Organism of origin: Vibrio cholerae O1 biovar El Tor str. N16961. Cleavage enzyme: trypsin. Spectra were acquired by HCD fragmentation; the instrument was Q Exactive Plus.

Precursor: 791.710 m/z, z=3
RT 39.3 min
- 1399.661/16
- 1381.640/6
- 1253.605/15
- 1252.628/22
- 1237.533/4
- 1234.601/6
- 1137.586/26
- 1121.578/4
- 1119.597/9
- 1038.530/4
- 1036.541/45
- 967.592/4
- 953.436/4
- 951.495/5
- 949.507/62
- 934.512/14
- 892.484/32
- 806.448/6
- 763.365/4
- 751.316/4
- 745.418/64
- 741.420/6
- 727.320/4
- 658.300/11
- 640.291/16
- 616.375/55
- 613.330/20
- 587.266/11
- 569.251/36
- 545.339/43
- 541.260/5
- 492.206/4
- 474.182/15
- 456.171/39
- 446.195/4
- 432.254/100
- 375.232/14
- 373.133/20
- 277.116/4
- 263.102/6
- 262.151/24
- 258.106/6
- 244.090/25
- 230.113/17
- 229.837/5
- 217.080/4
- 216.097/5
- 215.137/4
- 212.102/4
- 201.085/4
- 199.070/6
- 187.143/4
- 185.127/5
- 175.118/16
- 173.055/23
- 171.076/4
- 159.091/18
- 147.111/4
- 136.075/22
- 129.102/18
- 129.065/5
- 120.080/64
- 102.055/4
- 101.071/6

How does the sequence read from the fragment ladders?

The precursor ion (m/z 791.710, charge 3+) has a neutral mass of 2372.108 Da.

In the y series, reading runs from the C-terminus and begins at water plus a proton (19.018):
y1 175.118: +156.100 = R
y2 262.151: +87.033 = S
y3 375.232: +113.081 = L/I
y4 432.254: +57.022 = G
y5 545.339: +113.085 = L/I
y6 616.375: +71.036 = A
y7 745.418: +129.043 = E
y8 892.484: +147.066 = F
y9 949.507: +57.023 = G
y10 1036.541: +87.034 = S
y11 1137.586: +101.045 = T
From the last y ion to the intact peptide (MH+): 1235.53 = residues not identified by this step

b ladder (N-terminus first), start = proton (1.007):
b2 173.055: +172.048 = a gap that fits D + G (order open)
b3 244.090: +71.035 = A
b4 373.133: +129.043 = E
b5 474.182: +101.049 = T
b6 587.266: +113.084 = L/I
b7 658.300: +71.034 = A

Between the cleavages of b 658.300 and y 1137.586, by the precursor mass: 578.24 = residues not identified by this step

What the steps support is [172.048 Da]AETLA[578.24 Da]TSGFEALGLSR; they leave the rest open. Each L may be isoleucine.

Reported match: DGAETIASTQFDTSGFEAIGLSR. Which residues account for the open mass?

DG accounts for the 172.048 gap (calc. 172.048).
STQFD accounts for the 578.24 gap (calc. 578.234).
Peptide mass: 2372.113 Da (calculated).

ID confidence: 0.99
Matched peaks:
101.071: Imm-Q
102.055: Imm-E
120.080: Imm-F
129.065: int GA
173.055: b2
175.118: y1
185.127: int IA
187.143: int TI-CO
199.070: int DT-H2O
201.085: int AE
212.102: int TQ-H2O
215.137: int TI
216.097: a3
217.080: int DT
230.113: int TQ
244.090: b3
258.106: int GAE
262.151: y2
263.102: int FD
277.116: int FE
373.133: b4
375.232: y3
432.254: y4
456.171: b5-H2O
474.182: b5
492.206: int TQFD
545.339: y5
569.251: b6-H2O
587.266: b6
616.375: y6
640.291: b7-H2O
658.300: b7
727.320: b8-H2O
745.418: y7
892.484: y8
949.507: y9
1036.541: y10
1137.586: y11
1234.601: y12-H2O